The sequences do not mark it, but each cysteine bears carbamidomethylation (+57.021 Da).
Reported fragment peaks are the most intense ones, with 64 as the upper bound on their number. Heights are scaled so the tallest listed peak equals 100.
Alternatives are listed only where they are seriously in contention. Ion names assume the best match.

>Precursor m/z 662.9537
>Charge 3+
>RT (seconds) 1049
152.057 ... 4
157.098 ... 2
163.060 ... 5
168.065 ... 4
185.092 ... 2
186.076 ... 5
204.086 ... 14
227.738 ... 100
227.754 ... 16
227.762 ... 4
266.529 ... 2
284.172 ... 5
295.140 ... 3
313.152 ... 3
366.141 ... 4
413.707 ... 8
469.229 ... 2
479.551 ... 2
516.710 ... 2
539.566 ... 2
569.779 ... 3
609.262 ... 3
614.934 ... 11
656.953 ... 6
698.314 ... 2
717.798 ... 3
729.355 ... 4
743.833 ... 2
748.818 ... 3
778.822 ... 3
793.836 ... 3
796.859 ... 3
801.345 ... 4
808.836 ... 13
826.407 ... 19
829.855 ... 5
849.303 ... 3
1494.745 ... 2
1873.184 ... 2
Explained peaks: {"284.172": "y2", "729.355": "y7", "826.407": "y8", "413.707": "y8++", "569.779": "y11++", "743.833": "y14++", "801.345": "y15++", "829.855": "y16++", "614.934": "y18+++", "849.303": "b9", "469.229": "y9-NH3++", "656.953": "parent-H2O+++", "295.140": "internal PSQ-H2O", "313.152": "internal PSQ"}
Candidate sequences:
- SGPSGN[Deamidated]SCTPSQPTASGEHK [probable]
Mods: deamidation on N6
Calculated monoisotopic mass: 1985.8385 Da
Error: +0.4 ppm
Intensity explained: 28%
Bond coverage: 8 of 19
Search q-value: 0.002
Neutral mass: 1985.839 Da

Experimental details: Enzyme: trypsin. Fragmentation used: HCD.